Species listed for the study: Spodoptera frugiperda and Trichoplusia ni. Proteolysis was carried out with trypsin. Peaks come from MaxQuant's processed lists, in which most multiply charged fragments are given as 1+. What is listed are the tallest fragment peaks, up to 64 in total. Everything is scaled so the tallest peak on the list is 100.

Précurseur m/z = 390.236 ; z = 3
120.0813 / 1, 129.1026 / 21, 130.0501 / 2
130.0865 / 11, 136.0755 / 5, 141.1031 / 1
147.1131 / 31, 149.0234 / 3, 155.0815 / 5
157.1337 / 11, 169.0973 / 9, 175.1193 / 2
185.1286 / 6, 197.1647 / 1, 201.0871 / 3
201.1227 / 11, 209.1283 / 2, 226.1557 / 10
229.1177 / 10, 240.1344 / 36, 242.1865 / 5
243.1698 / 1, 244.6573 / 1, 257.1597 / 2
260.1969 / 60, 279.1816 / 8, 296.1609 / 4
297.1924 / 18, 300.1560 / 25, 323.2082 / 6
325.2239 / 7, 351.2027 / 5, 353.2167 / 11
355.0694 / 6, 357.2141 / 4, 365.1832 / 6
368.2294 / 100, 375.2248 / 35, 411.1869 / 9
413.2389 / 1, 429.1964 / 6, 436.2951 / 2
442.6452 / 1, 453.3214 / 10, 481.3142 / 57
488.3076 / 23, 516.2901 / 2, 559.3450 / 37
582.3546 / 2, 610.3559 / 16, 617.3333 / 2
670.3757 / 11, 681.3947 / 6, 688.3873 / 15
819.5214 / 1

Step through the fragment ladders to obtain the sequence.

The neutral mass is 1167.686 Da for the 3+ precursor at m/z 390.236.

From a start of water plus a proton (19.018), the y ions read from the C-terminal end:
y1 147.1131: +128.0953 = K
y2 260.1969: +113.0838 = L/I
y3 375.2248: +115.0279 = D
y4 488.3076: +113.0828 = L/I
y5 559.3450: +71.0374 = A
y6 688.3873: +129.0423 = E
Remainder from the last y ion to MH+: 480.31 = an unassigned stretch

The b ladder begins at 1.007 (a proton) and is read from the N-terminus:
b2 226.1557: +225.1484 = possibly K + P (order not shown)
b3 297.1924: +71.0367 = A
b4 368.2294: +71.0370 = A
b5 481.3142: +113.0848 = L/I
b6 610.3559: +129.0417 = E
b7 681.3947: +71.0388 = A

From these steps alone: <gap 225.1484>AALEALDLK. L stands for leucine or isoleucine, which have the same mass.

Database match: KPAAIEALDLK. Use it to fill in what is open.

225.1484: KP, 225.148 by calculation
Calculated mass 1167.686 Da; observed 1167.686 Da.

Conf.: high
Interpreted peaks:
y1-H2O	129.1026
y1-NH3	130.0865
int(PA-CO)	141.1031
y1	147.1131
int(AI-CO)	157.1337
int(PA)	169.0973
int(AI)	185.1286
int(EA)	201.0871
int(LD-CO)	201.1227
b2-NH3	209.1283
b2	226.1557
int(LD)	229.1177
int(PAA)	240.1344
y2-H2O	242.1865
y2-NH3	243.1698
y4++	244.6573
y2	260.1969
b3-H2O	279.1816
b3	297.1924
int(ALD)	300.1560
b4-NH3	351.2027
int(PAAI)	353.2167
y3-H2O	357.2141
b4	368.2294
y3	375.2248
int(ALDL)	413.2389
int(EALD)	429.1964
a5	453.3214
b5	481.3142
y4	488.3076
y5	559.3450
b6	610.3559
y6-H2O	670.3757
b7	681.3947
y6	688.3873